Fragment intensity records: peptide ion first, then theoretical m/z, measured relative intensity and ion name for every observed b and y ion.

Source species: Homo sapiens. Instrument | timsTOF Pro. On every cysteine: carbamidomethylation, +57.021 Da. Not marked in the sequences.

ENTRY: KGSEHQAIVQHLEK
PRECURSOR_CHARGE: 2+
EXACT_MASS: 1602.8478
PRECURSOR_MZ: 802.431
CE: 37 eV
Product m/z	I(rel)	label
276.16	0.630	y2
389.24	1.000	y3
526.30	1.000	y4
539.26	0.826	b5
667.32	0.457	b6
738.35	0.978	b7

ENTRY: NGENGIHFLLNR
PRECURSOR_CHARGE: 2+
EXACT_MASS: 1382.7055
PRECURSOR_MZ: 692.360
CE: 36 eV
Product m/z	I(rel)	label
289.16	0.329	y2
402.25	0.370	y3
515.33	0.753	y4
662.40	0.644	y5
722.32	0.959	b7
799.46	0.589	y6
869.39	0.137	b8
912.54	0.411	y7
1083.61	1.000	y9

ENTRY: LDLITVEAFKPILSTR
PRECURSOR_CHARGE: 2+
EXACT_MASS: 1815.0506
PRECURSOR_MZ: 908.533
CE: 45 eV
Product m/z	I(rel)	label
229.12	0.178	b2
276.17	0.139	y2
342.20	0.544	b3
363.20	0.103	y3
455.29	0.135	b4
476.28	0.111	y4
556.33	0.263	b5
589.37	0.069	y5
655.40	0.090	b6
686.42	1.000	y6
784.45	0.180	b7
814.51	0.150	y7
855.48	0.116	b8
961.58	0.204	y8
1002.55	0.083	b9
1032.62	0.383	y9
1130.65	0.069	b10
1161.66	0.158	y10
1260.73	0.098	y11
1361.78	0.130	y12
1474.86	0.023	y13

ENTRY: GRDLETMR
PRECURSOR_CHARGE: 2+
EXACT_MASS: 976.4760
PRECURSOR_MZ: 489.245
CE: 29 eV
Product m/z	I(rel)	label
214.13	0.726	b2
306.16	0.593	y2
329.16	0.903	b3
407.21	0.575	y3
442.24	0.381	b4
536.25	0.805	y4
571.28	0.982	b5
649.33	1.000	y5
672.33	0.620	b6
764.36	0.876	y6
803.37	0.106	b7